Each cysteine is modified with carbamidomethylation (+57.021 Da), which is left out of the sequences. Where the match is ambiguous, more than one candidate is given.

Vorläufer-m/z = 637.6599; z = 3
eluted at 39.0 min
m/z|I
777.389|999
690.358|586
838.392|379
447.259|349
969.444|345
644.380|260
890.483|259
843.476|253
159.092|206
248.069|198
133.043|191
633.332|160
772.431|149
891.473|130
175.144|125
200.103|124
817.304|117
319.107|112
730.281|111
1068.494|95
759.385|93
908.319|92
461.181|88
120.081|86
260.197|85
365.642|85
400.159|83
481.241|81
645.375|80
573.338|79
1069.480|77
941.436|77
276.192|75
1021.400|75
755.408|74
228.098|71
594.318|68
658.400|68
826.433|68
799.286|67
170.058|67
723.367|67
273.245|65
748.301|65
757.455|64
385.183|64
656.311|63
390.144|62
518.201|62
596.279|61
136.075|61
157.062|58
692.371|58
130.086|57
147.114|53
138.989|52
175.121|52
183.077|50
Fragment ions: y1 at 147.114, y2 at 260.197, y5 at 573.338, y6 at 644.380, y7 at 772.431, y8 at 843.476, b4 at 481.241, b5 at 594.318, b6 at 723.367, b7 at 838.392, b8 at 969.444, b9 at 1068.494, y1-NH3 at 130.086, y7-NH3 at 755.408, y8-NH3 at 826.433, a8 at 941.436, internal AQAN at 385.183
Top hit: IETHLEDMVAQANAQLK - 0.99
Modifications: none | Formula: C81H135N23O28S | Calculated mass: 1909.9568 Da | Error: +0.6 ppm | Backbone bonds with an ion: 11 of 16 | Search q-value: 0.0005 | Observed mass: 1909.958 Da | Order taken from the database: I1-H4, N13-Q15

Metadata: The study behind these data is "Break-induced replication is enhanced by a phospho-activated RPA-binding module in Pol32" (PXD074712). The study covers Escherichia coli and Saccharomyces cerevisiae. Digest: trypsin. The peptide ions were fragmented by HCD; the mass spectrometer was Orbitrap Exploris 480.